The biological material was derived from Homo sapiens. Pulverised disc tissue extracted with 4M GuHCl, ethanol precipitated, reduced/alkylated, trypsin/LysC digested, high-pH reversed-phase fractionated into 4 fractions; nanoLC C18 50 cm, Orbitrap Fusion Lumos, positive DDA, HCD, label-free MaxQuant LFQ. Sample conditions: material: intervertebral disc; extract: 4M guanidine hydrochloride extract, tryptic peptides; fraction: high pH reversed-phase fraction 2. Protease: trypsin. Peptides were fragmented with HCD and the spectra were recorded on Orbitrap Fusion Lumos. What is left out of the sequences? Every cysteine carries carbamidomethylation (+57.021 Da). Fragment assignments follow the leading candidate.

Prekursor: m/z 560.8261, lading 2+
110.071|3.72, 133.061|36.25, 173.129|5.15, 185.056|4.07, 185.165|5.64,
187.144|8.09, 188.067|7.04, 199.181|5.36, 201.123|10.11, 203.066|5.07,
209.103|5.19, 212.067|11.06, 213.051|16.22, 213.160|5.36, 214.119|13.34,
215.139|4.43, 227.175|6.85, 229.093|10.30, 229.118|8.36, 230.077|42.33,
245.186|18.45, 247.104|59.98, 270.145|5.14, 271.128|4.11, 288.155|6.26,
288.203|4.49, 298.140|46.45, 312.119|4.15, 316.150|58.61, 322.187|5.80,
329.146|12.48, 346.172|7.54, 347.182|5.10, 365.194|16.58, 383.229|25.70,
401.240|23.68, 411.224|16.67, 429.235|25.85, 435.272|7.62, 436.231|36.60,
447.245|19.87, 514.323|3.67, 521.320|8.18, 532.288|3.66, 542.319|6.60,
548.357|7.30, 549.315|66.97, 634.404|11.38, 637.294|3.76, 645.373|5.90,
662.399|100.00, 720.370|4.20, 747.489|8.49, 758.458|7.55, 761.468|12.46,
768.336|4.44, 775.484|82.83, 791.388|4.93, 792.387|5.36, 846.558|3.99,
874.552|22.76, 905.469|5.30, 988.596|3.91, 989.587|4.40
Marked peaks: 133.06 = y1 | 247.10 = y2 | 346.17 = y3 | 365.19 = b3 | 436.23 = b4 | 549.32 = b5 | 662.40 = b6 | 775.48 = b7 | 874.55 = b8 | 988.60 = b9 | 229.09 = y2-H2O | 230.08 = y2-NH3 | 329.15 = y3-NH3 | 989.59 = y9-NH3 | 347.18 = b3-H2O | 532.29 = b5-NH3 | 645.37 = b6-NH3 | 758.46 = b7-NH3 | 521.32 = a5 | 634.40 = a6 | 747.49 = a7 | 846.56 = a8 | 185.17 = int(LV-CO) | 199.18 = int(LI-CO) | 209.10 = int(HA) | 213.16 = int(LV) | 214.12 = int(VN) | 227.18 = int(LI) | 322.19 = int(LHA) | 435.27 = int(LHAL) | 110.07 = imm. H
Match: NLHALILVNN (0.99)
Modified residues: none
Molecular formula: C50H85N15O14
Bonds covered: 7 of 9
Protein's organism: Homo sapiens